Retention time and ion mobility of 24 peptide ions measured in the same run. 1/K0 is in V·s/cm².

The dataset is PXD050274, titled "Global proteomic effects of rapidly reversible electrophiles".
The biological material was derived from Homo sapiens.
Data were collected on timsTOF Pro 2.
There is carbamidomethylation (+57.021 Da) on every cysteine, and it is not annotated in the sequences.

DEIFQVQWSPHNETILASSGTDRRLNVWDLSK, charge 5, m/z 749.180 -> 1/K0 0.969, RT 41.2 min
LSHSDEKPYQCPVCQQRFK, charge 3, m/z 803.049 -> 1/K0 0.913, RT 19.9 min
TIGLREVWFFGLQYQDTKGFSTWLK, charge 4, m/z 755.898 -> 1/K0 0.954, RT 48.7 min
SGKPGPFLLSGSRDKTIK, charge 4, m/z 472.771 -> 1/K0 0.761, RT 23.0 min
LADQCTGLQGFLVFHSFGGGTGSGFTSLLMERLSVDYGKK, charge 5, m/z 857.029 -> 1/K0 1.039, RT 49.2 min
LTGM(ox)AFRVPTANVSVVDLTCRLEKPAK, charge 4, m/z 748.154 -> 1/K0 0.950, RT 36.6 min
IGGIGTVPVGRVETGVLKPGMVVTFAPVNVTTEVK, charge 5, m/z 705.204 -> 1/K0 1.005, RT 42.1 min
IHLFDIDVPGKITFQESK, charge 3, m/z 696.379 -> 1/K0 0.912, RT 40.3 min
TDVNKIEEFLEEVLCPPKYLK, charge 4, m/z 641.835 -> 1/K0 0.852, RT 53.6 min
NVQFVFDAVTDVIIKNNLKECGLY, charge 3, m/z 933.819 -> 1/K0 0.992, RT 52.5 min
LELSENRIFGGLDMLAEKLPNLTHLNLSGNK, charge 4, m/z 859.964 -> 1/K0 1.054, RT 49.1 min
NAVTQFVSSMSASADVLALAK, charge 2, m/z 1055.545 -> 1/K0 1.270, RT 52.4 min
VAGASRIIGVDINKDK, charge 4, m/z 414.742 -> 1/K0 0.737, RT 24.8 min
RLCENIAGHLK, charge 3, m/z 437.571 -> 1/K0 0.721, RT 20.7 min
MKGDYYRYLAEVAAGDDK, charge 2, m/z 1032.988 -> 1/K0 1.142, RT 33.8 min
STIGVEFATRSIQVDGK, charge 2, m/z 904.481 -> 1/K0 1.147, RT 32.3 min
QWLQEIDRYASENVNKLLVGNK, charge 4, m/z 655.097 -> 1/K0 0.871, RT 43.8 min
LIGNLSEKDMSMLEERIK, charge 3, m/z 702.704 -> 1/K0 0.956, RT 35.5 min
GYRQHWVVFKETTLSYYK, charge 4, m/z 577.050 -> 1/K0 0.905, RT 30.5 min
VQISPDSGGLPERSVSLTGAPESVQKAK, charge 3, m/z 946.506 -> 1/K0 1.145, RT 29.2 min
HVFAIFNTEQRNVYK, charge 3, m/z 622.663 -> 1/K0 0.881, RT 29.7 min
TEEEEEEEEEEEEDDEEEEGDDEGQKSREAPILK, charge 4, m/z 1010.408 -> 1/K0 1.056, RT 24.5 min
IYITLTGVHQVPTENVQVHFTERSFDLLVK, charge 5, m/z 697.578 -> 1/K0 0.914, RT 41.3 min
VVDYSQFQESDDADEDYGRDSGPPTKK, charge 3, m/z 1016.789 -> 1/K0 1.069, RT 25.7 min